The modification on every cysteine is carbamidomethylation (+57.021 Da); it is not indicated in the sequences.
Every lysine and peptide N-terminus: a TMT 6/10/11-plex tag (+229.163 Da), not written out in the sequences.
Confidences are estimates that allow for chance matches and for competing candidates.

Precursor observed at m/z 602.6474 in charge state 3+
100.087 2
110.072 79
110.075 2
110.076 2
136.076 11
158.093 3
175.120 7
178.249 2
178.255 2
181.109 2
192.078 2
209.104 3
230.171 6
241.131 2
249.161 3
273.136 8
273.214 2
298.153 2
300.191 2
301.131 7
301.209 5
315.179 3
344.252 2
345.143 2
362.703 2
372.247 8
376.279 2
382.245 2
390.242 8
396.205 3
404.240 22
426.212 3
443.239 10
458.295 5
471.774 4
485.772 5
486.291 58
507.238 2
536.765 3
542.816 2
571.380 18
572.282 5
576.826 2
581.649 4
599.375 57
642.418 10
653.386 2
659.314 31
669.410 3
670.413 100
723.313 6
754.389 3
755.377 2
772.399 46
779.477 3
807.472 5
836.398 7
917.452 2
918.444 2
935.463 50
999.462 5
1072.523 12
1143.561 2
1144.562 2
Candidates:
#1 AANLAHYLSEQGM[+15.9949]R (confidence 99%)
Modifications: oxidation on M13 | Calculated monoisotopic mass: 1804.9093 Da | Cleavages seen: 10 of 13 | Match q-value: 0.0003 | Species: Desulfitobacterium hafniense | Neutral mass: 1804.920 Da | Cleavage: one end was not made by the enzyme | Order not fixed by the main ion series: S9-E10, Q11-M13
Marked peaks:
Imm-H 110.07
Imm-Y 136.08
y1-NH3 158.09
y1 175.12
internal-AH-CO 181.11
internal-AH 209.10
cleaved tag 230.17
internal-HY-CO 273.14
a1 273.21
internal-HY 301.13
b1 301.21
y3-CH4SO 315.18
a2 344.25
internal-SEQ 345.14
b2 372.25
b6 2+ 404.24
y4-CH4SO 443.24
a3 458.30
b7 2+ 485.77
b3 486.29
y4 507.24
a4 571.38
y5-CH4SO 572.28
b9-H2O 2+ 576.83
b4 599.38
a5 642.42
b5-NH3 653.39
y6-CH4SO 659.31
b5 670.41
y6 723.31
y7-CH4SO 772.40
a6 779.48
b6 807.47
y7 836.40
y8-CH4SO 935.46
y8 999.46
y9-CH4SO 1072.52
y10-CH4SO 1143.56
y10-CH4SO M+1 1144.56

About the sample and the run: Source species: Desulfitobacterium hafniense DCB-2. Peptides were produced with trypsin as the protease. Fragmentation by HCD; spectra measured on Orbitrap Fusion Lumos.